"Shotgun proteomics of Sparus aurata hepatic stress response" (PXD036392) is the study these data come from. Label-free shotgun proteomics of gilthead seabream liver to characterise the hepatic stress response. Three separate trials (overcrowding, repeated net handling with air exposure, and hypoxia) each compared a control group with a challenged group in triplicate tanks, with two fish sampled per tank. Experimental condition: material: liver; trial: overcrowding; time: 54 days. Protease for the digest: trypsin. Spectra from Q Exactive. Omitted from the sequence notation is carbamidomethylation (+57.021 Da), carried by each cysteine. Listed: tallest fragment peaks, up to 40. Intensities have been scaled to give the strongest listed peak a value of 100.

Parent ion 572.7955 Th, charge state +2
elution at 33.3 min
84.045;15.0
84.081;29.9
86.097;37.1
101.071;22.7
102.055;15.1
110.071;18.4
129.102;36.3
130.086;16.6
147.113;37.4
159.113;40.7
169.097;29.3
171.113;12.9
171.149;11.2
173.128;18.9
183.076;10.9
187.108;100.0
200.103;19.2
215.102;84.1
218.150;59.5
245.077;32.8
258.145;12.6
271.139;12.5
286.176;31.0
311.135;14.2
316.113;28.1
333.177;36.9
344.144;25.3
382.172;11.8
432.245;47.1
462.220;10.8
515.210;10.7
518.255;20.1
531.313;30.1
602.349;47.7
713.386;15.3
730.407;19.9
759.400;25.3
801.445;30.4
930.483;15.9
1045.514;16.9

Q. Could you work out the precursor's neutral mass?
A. 1143.576 Da, where the mass equals 2 times (m/z − 1.00728).

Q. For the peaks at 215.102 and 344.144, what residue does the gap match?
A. It works out to 129.042, which fits glutamate (E) (residue mass 129.043).

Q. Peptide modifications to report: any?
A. No, none to report.

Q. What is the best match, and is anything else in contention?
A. VDEAQAVVDAK
Estimated probability: 0.99
Competing matches: none found

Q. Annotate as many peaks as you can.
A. 84.045: imm. E-H2O; 84.081: imm. K-NH3; 101.071: imm. Q; 102.055: imm. E; 129.102: y1-H2O; 130.086: y1-NH3; 147.113: y1; 171.113: internal-AV; 187.108: a2; 200.103: internal-AQ; 215.102: b2; 218.150: y2; 245.077: internal-DE; 271.139: internal-AQA; 316.113: internal-DEA; 333.177: y3; 344.144: b3; 432.245: y4; 531.313: y5; 602.349: y6; 713.386: y7-NH3; 730.407: y7; 801.445: y8; 930.483: y9; 1045.514: y10

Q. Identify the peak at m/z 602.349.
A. For m/z 602.349, the assignment is y6: the last 6 residues (AVVDAK), charge 1+.